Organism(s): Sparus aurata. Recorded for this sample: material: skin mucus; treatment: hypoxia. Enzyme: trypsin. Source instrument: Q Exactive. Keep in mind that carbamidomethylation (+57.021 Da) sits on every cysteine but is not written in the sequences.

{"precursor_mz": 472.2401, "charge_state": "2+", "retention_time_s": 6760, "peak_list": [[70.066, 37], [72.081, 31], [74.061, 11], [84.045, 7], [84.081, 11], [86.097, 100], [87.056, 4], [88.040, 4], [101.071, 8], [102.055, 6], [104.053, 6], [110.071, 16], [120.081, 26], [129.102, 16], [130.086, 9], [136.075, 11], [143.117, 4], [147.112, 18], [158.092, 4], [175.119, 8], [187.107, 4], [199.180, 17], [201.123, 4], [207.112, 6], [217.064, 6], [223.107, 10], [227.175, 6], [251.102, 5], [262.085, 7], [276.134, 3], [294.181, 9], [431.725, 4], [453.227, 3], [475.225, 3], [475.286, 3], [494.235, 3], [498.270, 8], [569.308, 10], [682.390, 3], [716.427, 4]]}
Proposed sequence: M(ox)NLAGFFK [near certain]
Monoisotopic mass: 942.4633 Da; Share of listed intensity explained: 51%; Cleavages seen: 5 of 7; Protein match: Si:ch211-210b2.2 (LOC115569421, A0A671THX7); Organism: Sparus aurata; Neutral mass: 942.466 Da
Assignments: {"84.081": "immonium K-NH3", "86.097": "immonium L/I", "87.056": "immonium N", "104.053": "immonium M", "120.081": "immonium F", "129.102": "y1-H2O", "130.086": "y1-NH3", "147.112": "y1", "262.085": "b2", "276.134": "internal AGF", "294.181": "y2", "498.270": "y4", "569.308": "y5", "682.390": "y6"}